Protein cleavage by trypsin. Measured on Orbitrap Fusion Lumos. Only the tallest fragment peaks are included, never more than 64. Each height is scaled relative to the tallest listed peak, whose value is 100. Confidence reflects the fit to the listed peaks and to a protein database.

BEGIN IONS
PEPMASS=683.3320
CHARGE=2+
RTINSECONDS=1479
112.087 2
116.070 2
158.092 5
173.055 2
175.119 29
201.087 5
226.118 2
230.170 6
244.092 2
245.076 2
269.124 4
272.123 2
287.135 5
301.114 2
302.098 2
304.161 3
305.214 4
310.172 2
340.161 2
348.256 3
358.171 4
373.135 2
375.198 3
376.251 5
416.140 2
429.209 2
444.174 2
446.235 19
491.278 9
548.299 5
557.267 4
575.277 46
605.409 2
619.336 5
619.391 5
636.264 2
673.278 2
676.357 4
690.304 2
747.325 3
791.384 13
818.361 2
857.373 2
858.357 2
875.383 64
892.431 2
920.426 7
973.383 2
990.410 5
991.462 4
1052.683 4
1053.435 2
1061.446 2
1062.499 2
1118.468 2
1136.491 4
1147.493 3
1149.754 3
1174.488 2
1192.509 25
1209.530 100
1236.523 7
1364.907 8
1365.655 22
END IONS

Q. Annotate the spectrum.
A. y1 at 175.12, y2 at 304.16, y3 at 375.20, y4 at 446.24, y5 at 575.28, y6 at 690.30, y7 at 747.33, y8 at 818.36, y9 at 875.38, y10 at 990.41, b1 at 376.25, b2 at 491.28, b3 at 548.30, b4 at 619.34, b5 at 676.36, b6 at 791.38, b7 at 920.43, b8 at 991.46, b9 at 1062.50, y1-NH3 at 158.09, y2-NH3 at 287.14, y3-NH3 at 358.17, y4-NH3 at 429.21, y5-H2O at 557.27, y6-NH3 at 673.28, y9-H2O at 857.37, y9-NH3 at 858.36, y10-NH3 at 973.38, a1 at 348.26, a7 at 892.43, precursor at 1365.66, int DG at 173.06, int EA at 201.09, int DGA at 244.09, int DE at 245.08, int EAA at 272.12, int DGAG at 301.11, int GDE at 302.10, int AGDE at 373.14, imm. R-NH3 at 112.09, cleaved tag at 305.21

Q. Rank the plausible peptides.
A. [+304.2071]-ADGAGDEAAER
Probability: 99%

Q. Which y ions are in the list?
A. y1, y2, y3, y4, y5, y6, y7, y8, y9 and y10.

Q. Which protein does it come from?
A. Solute carrier family 12 member 7 (Slc12a7, Q9WVL3), residues 14 to 24.

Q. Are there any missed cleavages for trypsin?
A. No.

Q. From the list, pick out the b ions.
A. b1, b2, b3, b4, b5, b6, b7, b8 and b9.